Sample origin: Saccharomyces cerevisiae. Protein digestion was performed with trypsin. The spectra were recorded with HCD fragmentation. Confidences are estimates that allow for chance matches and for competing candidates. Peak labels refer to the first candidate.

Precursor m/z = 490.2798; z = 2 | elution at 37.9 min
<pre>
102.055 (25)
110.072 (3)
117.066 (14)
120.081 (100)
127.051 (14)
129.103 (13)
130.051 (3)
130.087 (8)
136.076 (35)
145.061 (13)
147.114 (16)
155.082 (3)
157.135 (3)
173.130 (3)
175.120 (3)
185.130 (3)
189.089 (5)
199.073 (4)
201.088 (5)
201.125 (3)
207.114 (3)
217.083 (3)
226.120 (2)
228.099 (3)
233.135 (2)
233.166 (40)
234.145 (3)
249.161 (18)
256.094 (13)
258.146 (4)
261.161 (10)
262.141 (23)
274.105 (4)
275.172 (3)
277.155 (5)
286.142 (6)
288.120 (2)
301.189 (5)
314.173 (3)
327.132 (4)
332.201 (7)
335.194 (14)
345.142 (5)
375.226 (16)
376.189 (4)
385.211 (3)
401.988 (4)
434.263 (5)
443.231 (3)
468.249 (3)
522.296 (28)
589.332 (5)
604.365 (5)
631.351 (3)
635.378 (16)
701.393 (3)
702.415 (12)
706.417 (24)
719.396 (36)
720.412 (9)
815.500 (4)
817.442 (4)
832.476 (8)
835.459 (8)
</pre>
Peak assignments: 120.08 -> F immonium | 129.10 -> y1-H2O | 130.09 -> y1-NH3 | 147.11 -> y1 | 233.17 -> a2 | 234.15 -> y2 | 261.16 -> b2 | 286.14 -> internal LN[+0.9840]G | 335.19 -> y3 | 376.19 -> b3 | 385.21 -> internal N[+0.9840]GLV | 434.26 -> y4 | 604.37 -> y6 | 701.39 -> y7-H2O | 719.40 -> y7 | 832.48 -> y8
Peptide: FLN[+0.9840]GLVTSK (high, 99%)
Chemical formula: C45H74N10O14; Monoisotopic mass: 978.5386 Da; Precursor mass error: +6.6 ppm; Explained intensity: 42%; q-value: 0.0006; Protein's organism: Saccharomyces cerevisiae; Measured neutral mass: 978.545 Da; Order not shown by the fragments: G4-L5